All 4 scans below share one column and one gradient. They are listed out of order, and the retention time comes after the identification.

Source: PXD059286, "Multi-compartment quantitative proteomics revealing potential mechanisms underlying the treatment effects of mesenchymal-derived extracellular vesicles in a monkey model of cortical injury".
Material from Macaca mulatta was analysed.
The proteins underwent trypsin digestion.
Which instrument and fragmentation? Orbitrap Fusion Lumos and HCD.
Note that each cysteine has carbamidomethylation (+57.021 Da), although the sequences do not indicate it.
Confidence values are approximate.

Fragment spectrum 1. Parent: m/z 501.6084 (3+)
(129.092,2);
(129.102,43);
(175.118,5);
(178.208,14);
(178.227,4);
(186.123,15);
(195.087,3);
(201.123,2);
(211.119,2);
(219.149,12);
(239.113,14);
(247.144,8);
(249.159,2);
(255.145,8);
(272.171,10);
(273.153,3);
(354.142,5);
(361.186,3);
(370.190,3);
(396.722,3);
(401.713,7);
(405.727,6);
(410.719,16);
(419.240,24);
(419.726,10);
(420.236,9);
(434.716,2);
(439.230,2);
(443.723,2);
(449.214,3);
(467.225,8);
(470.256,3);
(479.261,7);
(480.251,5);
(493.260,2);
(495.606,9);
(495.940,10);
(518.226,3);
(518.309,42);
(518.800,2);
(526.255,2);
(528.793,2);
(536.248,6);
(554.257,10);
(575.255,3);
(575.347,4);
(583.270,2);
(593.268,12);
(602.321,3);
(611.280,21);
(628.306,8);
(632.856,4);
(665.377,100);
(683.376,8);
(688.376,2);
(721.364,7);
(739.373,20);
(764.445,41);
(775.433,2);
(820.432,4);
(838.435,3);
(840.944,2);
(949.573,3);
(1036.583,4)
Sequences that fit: {"HTDLSGKVFVFPR": 0.99}
Labelled peaks: y5 665.377, y4 518.309, y6 764.445, y3 419.240, b6 611.280, b7 739.373, b8-18^2 410.719, int(GK) 186.123, b2 239.113, int(VF-28) 219.149, b6-18 593.268, y2 272.171, precursor-17^3 495.940, b5 554.257, b8^2 419.726, precursor-18^3 495.606, int(VF) 247.144, y2-17 255.145, b4 467.225, y12^2 683.376, b7-18 721.364, b5-18 536.248, y1 175.118, b3 354.142, y10^2 575.347, y11^2 632.856, y9 1036.583, b8-18 820.432, b7-18^2 361.186, int(SGK) 273.153, b8 838.435, b4-18 449.214, y8 949.573, b7^2 370.190, int(LS) 201.123, y9^2 518.800, a4 439.230, a2 211.119, b9^2 493.260
Elution time: 67.2 minutes

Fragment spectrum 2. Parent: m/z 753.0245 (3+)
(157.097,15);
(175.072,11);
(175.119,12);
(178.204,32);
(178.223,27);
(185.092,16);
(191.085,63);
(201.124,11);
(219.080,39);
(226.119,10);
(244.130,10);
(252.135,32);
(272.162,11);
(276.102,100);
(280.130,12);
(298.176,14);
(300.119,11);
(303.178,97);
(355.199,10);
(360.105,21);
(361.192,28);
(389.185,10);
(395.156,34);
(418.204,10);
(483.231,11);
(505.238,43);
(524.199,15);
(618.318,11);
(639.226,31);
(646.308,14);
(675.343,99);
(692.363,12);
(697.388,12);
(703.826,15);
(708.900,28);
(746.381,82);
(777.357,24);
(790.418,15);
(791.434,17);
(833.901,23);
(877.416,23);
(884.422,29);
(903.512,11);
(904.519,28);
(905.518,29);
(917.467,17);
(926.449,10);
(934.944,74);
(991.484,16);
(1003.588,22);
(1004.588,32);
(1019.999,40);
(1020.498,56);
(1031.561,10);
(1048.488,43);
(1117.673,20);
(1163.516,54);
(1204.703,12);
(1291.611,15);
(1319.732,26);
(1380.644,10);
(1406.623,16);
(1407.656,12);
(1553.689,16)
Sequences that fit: {"SMGITTLFDKN[Deamidated]GNMAGISDQR": 0.99}
Labelled peaks: b3 276.102, y6 675.343, y2 303.178, y7 746.381, y17^2 934.944, a2 191.085, y19^2 M+1 1020.498, y11 1163.516, y4 505.238, y10 1048.488, y19^2 1019.999, b2 219.080, y16^2 884.422, a4 361.192, y14^2 777.357, y8 877.416, y15^2 833.901, y14 1553.689, y18^2 991.484, y13 1406.623, y13^2 703.826, y12 1291.611, y12^2 646.308, y1 175.119, int(GIT) 272.162, y5 618.318, int(IS) 201.124, int(DK) 244.130, b13 1380.644, y3 418.204, b4 389.185
Elution time: 101.6 minutes

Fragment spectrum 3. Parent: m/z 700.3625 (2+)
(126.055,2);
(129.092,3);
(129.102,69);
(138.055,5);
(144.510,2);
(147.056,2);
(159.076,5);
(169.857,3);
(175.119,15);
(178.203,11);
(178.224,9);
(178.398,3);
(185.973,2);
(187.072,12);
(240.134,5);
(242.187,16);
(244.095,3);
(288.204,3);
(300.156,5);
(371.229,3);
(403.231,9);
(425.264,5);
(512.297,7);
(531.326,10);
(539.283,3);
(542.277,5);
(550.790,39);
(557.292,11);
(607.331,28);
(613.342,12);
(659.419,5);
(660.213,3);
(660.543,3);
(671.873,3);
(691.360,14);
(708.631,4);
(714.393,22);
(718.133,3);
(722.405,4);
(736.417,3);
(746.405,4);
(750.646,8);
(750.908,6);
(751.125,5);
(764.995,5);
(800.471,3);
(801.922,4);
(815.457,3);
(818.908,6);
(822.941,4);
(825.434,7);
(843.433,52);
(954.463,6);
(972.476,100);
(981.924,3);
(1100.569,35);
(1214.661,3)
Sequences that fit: {"GEIKEETTSHLR": 0.99}
Labelled peaks: y8 972.476, y7 843.433, y9^2 550.790, y9 1100.569, y10^2 607.331, y6 714.393, int(IK) 242.187, y1 175.119, precursor-18^2 691.360, y5 613.342, b2 187.072, b5 557.292, y4 512.297, y8-18 954.463, a2 159.076, b3 300.156, y9-17^2 542.277, y3 425.264, b5-18 539.283, int(EIK) 371.229, y2 288.204
Elution time: 36.2 minutes

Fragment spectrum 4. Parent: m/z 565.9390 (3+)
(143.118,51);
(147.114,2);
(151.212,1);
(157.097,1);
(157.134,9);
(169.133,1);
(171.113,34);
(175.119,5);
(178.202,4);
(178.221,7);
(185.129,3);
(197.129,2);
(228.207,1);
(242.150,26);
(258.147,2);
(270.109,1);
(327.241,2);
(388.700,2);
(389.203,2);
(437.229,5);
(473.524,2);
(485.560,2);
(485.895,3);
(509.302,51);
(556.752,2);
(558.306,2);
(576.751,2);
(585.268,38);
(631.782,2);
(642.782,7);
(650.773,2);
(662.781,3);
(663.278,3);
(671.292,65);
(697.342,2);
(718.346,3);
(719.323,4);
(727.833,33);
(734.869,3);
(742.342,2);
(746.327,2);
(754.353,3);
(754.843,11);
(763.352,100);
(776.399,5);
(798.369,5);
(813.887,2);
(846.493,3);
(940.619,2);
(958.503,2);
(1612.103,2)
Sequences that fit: {"AVALGDGGHYTCRYR": 0.99}
Labelled peaks: y13^2 763.352, y11^2 671.292, a2 143.118, y9^2 585.268, b2 171.113, y12^2 727.833, b3 242.150, y13-17^2 754.843, int(AL-28) 157.134, y10^2 642.782, y1 175.119, y12-17^2 719.323, y11-17^2 M+1 663.278, int(AL) 185.129, y11-17^2 662.781, y12^3 M+1 485.895, y13-18^2 754.353, y8^2 556.752, y9-17^2 576.751, y12^3 485.560
Elution time: 30.6 minutes